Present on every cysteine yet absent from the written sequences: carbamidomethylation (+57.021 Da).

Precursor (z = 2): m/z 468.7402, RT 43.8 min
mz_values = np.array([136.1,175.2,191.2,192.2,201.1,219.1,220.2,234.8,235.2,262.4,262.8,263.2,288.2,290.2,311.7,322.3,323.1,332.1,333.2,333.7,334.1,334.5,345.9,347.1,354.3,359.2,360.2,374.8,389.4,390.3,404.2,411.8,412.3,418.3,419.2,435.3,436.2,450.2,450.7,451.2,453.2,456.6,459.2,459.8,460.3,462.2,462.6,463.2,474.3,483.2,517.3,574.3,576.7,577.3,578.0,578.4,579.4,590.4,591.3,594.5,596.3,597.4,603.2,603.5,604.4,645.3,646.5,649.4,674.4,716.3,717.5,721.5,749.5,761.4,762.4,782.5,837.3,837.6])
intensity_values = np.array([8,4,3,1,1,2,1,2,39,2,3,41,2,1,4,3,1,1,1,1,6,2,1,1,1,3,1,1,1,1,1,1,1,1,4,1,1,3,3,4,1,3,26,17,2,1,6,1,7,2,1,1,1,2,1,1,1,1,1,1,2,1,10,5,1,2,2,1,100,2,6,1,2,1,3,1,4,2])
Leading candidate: VYAEDALR (very strong)
Mods: none
Molecular formula: C41H65N11O14
Monoisotopic mass: 935.4712 Da
Bond coverage: 7 of 7
Observed mass: 935.466 Da
Assigned peaks:
mz,ion
674.4,y6
263.2,b2
235.2,a2
459.2,parent-H2O 2+
603.2,y5
136.1,Y immonium
474.3,y4
334.1,b3
419.2,y7 2+
175.2,y1
837.3,y7
762.4,b7
359.2,y3
288.2,y2

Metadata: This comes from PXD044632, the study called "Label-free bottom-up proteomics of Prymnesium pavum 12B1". The material is from Prymnesium parvum. Sample details: strain: 12B1; material: lyophilized cell pellet; extract: tryptic peptides (urea/SDS lysate). Digestion of the proteins employed trypsin. MS instrument: Orbitrap Fusion | fragmentation: CID. The fragment scans are low resolution (about ±0.5 m/z).